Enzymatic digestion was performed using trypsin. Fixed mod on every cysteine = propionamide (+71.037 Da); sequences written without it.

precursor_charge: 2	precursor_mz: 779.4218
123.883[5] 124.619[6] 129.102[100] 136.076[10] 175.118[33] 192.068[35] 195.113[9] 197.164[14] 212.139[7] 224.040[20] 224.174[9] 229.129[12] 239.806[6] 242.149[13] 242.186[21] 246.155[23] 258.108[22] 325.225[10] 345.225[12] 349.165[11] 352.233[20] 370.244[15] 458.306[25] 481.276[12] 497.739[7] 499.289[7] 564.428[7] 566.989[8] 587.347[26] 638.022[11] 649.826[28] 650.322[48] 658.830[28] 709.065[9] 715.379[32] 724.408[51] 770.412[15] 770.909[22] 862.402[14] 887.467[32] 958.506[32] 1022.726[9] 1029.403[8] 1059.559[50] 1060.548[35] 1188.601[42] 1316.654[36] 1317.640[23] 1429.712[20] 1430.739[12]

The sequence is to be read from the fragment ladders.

The precursor, m/z 779.4218 with charge state 2+, has neutral mass 1556.829 Da.

y ions, from the C-terminus, starting at water plus a proton (19.018):
y1 175.118: +156.100 = R
y2 246.155: +71.037 = A
y3 345.225: +99.070 = V
y4 458.306: +113.081 = L/I
y5 587.347: +129.041 = E
y6 724.408: +137.061 = H
y7 887.467: +163.059 = Y
y8 958.506: +71.039 = A
y9 1059.559: +101.053 = T
y10 1188.601: +129.042 = E
y11 1316.654: +128.053 = Q
Spacing between the final y ion and MH+: 241.18 = a gap, perhaps K + L/I

b ions: N-terminus first, starting mass one proton (1.007):
b2 242.186: +241.179 = a gap, perhaps K + L/I
b3 370.244: +128.058 = Q
b4 499.289: +129.045 = E

So far the sequence reads [241.179]QETAYHELVAR, with masses in place of the unread parts. L = Leu or Ile.

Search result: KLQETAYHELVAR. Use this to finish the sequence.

Gap 241.179 -> KL (241.179)
Its calculated mass is 1556.831 Da, and the precursor gives 1556.829.

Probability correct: 99%
Ions assigned:
136.076  imm Y
175.118  y1
224.174  b2-H2O
229.129  y2-NH3
242.149  int LQ
242.186  b2
246.155  y2
258.108  int QE
345.225  y3
352.233  b3-H2O
370.244  b3
458.306  y4
481.276  b4-H2O
499.289  b4
587.347  y5
649.826  y11-H2O 2+
650.322  y11-NH3 2+
658.830  y11 2+
715.379  y12 2+
724.408  y6
770.412  precursor-H2O 2+
770.909  precursor-NH3 2+
887.467  y7
958.506  y8
1059.559  y9
1188.601  y10
1316.654  y11